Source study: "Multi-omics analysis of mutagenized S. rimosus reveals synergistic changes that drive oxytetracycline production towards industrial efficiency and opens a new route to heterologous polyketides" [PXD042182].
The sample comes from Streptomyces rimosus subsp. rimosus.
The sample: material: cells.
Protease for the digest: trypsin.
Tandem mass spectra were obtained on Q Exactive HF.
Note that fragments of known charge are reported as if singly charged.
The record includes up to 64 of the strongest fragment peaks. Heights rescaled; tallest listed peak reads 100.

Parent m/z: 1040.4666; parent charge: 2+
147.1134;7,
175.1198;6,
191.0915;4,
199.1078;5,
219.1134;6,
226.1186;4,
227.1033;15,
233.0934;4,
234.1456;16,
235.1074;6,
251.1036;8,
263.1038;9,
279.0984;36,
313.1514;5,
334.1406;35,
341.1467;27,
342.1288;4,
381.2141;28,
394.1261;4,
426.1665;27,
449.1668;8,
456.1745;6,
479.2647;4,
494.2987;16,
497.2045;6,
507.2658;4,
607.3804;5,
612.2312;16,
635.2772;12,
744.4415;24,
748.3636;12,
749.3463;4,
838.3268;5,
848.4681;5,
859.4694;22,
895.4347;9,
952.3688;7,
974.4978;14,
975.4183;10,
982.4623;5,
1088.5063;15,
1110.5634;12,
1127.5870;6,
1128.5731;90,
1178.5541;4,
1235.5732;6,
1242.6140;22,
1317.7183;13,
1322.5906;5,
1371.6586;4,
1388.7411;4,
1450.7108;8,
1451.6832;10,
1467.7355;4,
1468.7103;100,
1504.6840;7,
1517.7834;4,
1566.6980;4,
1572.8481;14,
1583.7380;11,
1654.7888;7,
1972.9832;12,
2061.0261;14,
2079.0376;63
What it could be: {"YDFADPENPGN(deam)DHLIFSK": 0.99}
Chemical formula: C94H130N22O32; Bond coverage: 15 of 17; Order not shown by the fragments: Y1-D2, P9-G10
What each peak is: y1 147.11, y2 234.15, y3 381.21, y4 494.30, y5 607.38, y6 744.44, y7 859.47, y8 974.50, y10 1128.57, y11 1242.61, y12 1371.66, y13 1468.71, y14 1583.74, y15 1654.79, b2 279.10, b3 426.17, b4 497.20, b5 612.23, b7 838.33, b8 952.37, y10-18 1110.56, y13-18 1450.71, y13-17 1451.68, y14-17 1566.70, a2 251.10, internal PE-28 199.11, internal FA 219.11, internal PE 227.10, internal FS 235.11, internal DF 263.10, internal DFA 334.14, internal PEN 341.15, internal DPE 342.13, internal DFAD 449.17, internal DPEN 456.17, internal DHLI 479.26, internal PGN(deam)DHL 635.28